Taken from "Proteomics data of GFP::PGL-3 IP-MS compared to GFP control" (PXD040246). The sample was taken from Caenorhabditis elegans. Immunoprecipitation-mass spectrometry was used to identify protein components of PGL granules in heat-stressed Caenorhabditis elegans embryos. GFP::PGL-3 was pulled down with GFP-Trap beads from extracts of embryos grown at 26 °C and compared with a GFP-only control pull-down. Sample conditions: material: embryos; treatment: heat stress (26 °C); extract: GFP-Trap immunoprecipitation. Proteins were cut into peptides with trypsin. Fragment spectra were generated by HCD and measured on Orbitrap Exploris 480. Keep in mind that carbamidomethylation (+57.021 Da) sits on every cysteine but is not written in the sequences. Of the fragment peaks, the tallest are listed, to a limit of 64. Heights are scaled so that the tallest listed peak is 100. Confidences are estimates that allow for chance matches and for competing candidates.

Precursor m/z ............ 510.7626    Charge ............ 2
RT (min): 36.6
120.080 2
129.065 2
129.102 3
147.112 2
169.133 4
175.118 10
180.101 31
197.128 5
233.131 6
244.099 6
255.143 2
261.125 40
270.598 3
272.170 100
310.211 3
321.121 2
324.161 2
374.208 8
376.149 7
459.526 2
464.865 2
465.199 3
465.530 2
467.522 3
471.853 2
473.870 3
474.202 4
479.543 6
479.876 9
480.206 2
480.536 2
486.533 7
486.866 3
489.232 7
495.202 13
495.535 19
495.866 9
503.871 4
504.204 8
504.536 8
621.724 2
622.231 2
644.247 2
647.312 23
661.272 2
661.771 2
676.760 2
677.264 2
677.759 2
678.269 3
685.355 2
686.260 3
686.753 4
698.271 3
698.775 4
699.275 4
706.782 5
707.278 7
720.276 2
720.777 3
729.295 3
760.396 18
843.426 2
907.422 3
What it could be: {"IM[Oxidation]LPYDPR": "99%"}
Elemental formula: C46H73N11O13S; Calculated monoisotopic mass: 1019.5110 Da; Mass error: -0.3 ppm; Share of listed intensity explained: 51%; Cleavages seen: 5 of 7; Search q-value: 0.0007; Source protein: Small ribosomal subunit protein uS3 (rps-3, P48152); Position in protein: 190-197; Measured neutral mass: 1019.511 Da
Fragment matches:
  175.118 y1+
  197.128 b2-CH4SO+
  233.131 a2+
  255.143 y2-NH3+
  261.125 b2+
  272.170 y2+
  310.211 b3-CH4SO+
  324.161 y5++
  374.208 b3+
  376.149 internal-PYD
  489.232 internal-LPYD
  647.312 y5+
  685.355 b6-CH4SO+
  760.396 y6+
  907.422 y7+